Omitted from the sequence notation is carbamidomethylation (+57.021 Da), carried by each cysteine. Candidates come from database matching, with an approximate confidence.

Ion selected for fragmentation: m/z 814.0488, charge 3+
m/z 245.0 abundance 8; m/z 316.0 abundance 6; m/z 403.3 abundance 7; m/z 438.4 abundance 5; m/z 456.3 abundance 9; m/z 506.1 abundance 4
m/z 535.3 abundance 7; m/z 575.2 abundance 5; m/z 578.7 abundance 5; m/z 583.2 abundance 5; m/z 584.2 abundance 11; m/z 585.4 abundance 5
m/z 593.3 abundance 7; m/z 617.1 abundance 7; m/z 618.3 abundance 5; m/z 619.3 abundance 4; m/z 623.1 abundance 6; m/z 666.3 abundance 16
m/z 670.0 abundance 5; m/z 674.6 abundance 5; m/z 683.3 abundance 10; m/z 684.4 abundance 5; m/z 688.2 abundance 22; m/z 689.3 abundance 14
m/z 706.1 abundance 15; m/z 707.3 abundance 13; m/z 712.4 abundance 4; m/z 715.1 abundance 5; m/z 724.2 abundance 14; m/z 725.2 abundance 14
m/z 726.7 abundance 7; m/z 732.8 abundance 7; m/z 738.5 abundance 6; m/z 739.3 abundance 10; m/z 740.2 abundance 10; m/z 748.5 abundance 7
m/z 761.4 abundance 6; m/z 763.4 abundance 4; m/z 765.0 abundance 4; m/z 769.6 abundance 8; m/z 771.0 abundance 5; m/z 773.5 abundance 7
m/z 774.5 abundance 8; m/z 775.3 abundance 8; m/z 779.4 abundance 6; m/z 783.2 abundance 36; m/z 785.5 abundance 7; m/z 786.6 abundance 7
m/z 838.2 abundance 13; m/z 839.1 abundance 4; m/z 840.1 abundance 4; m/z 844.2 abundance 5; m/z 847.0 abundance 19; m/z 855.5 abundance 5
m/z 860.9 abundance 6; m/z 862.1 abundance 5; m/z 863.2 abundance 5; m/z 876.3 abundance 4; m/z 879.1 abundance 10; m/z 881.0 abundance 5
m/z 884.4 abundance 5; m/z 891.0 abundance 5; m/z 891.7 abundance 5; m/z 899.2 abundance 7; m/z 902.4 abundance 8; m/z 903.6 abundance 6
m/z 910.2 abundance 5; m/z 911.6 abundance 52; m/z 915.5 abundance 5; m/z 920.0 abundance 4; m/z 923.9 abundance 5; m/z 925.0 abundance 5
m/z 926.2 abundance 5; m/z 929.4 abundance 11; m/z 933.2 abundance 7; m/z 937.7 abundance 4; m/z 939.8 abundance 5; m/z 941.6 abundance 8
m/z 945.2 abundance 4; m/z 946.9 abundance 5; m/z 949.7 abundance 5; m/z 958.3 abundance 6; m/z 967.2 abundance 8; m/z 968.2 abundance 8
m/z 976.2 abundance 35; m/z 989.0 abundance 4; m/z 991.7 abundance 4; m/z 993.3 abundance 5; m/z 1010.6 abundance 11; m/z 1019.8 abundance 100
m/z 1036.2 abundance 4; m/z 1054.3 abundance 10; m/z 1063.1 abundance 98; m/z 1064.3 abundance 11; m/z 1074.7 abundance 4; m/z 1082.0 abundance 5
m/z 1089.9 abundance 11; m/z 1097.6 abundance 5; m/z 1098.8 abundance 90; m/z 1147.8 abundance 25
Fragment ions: 456.3 -> y4 | 584.2 -> y5 +K | 683.3 -> y6 +V | 941.6 -> y8 +EE | 739.3 -> y13²⁺ | 783.2 -> y14²⁺ +S | 847.0 -> y15²⁺ +Q | 911.6 -> y16²⁺ +E | 976.2 -> y17²⁺ +E | 1019.8 -> y18²⁺ +S | 1063.1 -> y19²⁺ +S | 1098.8 -> y20²⁺ +A | 245.0 -> b2 +DE | 316.0 -> b3 +A | 403.3 -> b4 +S | 876.3 -> b8 | 1147.8 -> b21²⁺ | 1010.6 -> y18-H2O²⁺ | 666.3 -> y12²⁺ or y6-NH3 | 585.4 -> y5 13C | 684.4 -> y6 13C
Candidate peptides:
#1 DEASSEEQSFSSSKEEVKPIVQ - secure
PTMs: none
Mass error: -1.8 ppm
Cleavages seen: 13 of 21
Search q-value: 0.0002
Source protein: Probable pyruvate dehydrogenase protein X component, mitochondrial (SPCC1259.09c, O94709)
Residues: 124-145
Taxon: Schizosaccharomyces pombe

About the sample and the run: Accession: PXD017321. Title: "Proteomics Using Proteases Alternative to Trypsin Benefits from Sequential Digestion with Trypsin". The sample comes from Schizosaccharomyces pombe OY26. The study compares proteases alternative to trypsin (elastase, AspN, GluC, chymotrypsin, proteinase K), alone or in sequential digestion with trypsin, for protein identification and sequence coverage in fission yeast whole cell lysates. The runs deposited here are replicate digests of one lysate with AspN or GluC. The protease used was Asp-N. Mass spectrometer LTQ Orbitrap Elite, fragmentation CID. Fragment m/z values are accurate only to about 0.5.